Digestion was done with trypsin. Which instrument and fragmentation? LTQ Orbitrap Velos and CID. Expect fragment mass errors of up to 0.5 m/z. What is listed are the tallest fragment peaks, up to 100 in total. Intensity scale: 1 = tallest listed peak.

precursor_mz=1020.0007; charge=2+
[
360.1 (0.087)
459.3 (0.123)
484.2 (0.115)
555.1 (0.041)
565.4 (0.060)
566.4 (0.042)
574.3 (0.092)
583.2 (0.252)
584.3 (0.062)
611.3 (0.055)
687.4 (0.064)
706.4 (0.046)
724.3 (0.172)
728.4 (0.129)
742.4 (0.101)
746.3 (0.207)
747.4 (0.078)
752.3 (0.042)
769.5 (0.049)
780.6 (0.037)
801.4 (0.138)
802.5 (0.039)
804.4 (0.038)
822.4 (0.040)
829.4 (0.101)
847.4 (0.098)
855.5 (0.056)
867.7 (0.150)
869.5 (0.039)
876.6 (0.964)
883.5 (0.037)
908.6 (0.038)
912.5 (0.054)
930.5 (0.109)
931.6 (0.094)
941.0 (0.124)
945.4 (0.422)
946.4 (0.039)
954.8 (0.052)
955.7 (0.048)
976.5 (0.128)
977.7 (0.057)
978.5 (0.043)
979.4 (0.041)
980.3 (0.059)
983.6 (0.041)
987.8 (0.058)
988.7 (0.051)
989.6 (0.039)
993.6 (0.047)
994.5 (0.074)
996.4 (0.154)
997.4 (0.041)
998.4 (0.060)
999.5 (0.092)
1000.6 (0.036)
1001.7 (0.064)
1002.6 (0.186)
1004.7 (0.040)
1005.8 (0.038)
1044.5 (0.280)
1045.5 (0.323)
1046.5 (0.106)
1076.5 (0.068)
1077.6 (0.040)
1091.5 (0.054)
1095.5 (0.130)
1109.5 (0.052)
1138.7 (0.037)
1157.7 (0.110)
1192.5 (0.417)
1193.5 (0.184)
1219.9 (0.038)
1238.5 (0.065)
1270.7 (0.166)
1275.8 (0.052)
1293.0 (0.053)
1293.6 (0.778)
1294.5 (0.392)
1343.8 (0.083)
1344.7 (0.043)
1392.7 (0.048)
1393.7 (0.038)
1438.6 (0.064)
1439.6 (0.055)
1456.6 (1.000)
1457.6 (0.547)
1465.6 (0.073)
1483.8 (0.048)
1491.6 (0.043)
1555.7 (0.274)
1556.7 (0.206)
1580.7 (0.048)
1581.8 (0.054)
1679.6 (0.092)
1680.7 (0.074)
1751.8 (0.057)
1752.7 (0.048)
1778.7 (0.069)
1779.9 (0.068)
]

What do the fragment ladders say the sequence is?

The precursor ion (m/z 1020.0007, charge 2+) has a neutral mass of 2037.987 Da.

From the C-terminus, the y series, with water plus one proton (19.018) as its origin:
y? 360.1: +341.1 = a gap of unknown composition
y? 459.3: +99.2 = V
y? 574.3: +115.0 = D
y? 687.4: +113.1 = L/I
y? 801.4: +114.0 = N
y? 930.5: +129.1 = E
y? 1045.5: +115.0 = D
y? 1192.5: +147.0 = F
y? 1293.6: +101.1 = T
y? 1456.6: +163.0 = Y
y? 1555.7: +99.1 = V
y? 1751.8: +196.1 = a mass that would fit P + V
Whole peptide (MH+) minus the last y ion: 287.2 = a mass that would fit M + R, or T + W

From a start of one proton (1.007), the b ions read from the N-terminal end:
b? 484.2: +483.2 = a gap of unknown composition
b? 583.2: +99.0 = V
b? 746.3: +163.1 = Y
b? 847.4: +101.1 = T
b? 994.5: +147.1 = F
b? 1109.5: +115.0 = D
b? 1238.5: +129.0 = E
b? 1465.6: +227.1 = a mass that would fit A + R, or K/Q + V, or L/I + N
b? 1580.7: +115.1 = D
b? 1679.6: +98.9 = V
b? 1778.7: +99.1 = V
Step from the last b ion to MH+ less water: 242.3 = a mass that would fit E + L/I, or K/Q + N

Putting the steps together: <287.2><196.1>VYTFDENLDVV<242.3>. This is not a full sequence. Leu and Ile weigh the same, so both are written L.

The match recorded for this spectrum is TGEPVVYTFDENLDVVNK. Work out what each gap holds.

TGE weighs 287.112, for the gap of 287.2.
PV weighs 196.121, for the gap of 196.1.
NK weighs 242.138, for the gap of 242.3.
Whole peptide: calculated 2037.990 Da, measured 2037.987.

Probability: 99%
Peak identities:
360.1  y3
459.3  y4
484.2  b5
565.4  b6-H2O
574.3  y5
583.2  b6
584.3  b6 M+1
687.4  y6
728.4  b7-H2O
746.3  b7
747.4  b7 M+1
801.4  y7
802.5  y7 M+1
829.4  b8-H2O
847.4  b8
876.6  y15++
930.5  y8
941.0  y16++
976.5  b9-H2O
977.7  b9-H2O M+1
994.5  b9
1045.5  y9
1046.5  y9 M+1
1091.5  b10-H2O
1109.5  b10
1192.5  y10
1193.5  y10 M+1
1238.5  b11
1293.6  y11
1294.5  y11 M+1
1438.6  y12-H2O
1456.6  y12
1457.6  y12 M+1
1465.6  b13
1555.7  y13
1556.7  y13 M+1
1580.7  b14
1581.8  b14 M+1
1679.6  b15
1680.7  b15 M+1
1751.8  y15
1752.7  y15 M+1
1778.7  b16
1779.9  b16 M+1